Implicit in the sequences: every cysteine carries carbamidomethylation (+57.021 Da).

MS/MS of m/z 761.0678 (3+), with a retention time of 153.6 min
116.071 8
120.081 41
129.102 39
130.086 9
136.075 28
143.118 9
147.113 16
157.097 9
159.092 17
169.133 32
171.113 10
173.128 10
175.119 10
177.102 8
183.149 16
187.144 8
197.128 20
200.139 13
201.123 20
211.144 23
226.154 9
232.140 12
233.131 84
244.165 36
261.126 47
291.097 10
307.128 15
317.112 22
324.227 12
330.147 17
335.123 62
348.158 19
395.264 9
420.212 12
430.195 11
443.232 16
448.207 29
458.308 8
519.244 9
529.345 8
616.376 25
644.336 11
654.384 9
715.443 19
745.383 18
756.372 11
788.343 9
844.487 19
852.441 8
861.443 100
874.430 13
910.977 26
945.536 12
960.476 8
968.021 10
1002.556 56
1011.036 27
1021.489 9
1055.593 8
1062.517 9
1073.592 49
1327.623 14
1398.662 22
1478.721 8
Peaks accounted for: -
Best match: unidentified
Precursor neutral mass: 2280.182 Da

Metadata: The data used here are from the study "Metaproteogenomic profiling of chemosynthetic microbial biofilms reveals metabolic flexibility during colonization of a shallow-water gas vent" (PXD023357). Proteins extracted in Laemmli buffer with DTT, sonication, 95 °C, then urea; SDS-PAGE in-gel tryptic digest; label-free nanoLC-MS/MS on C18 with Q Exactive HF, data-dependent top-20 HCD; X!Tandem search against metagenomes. The sample: organism: microbial mat metagenome (Epsilon- and Gammaproteobacteria); material: filamentous microbial biofilm; setting: shallow-water marine gas vent, about 3 m depth; extract: total protein, Laemmli buffer and urea, in-gel trypsin digest; method: label-free nanoLC-MS/MS, C18, Q Exactive HF, data-dependent acquisition. Cleaved with trypsin.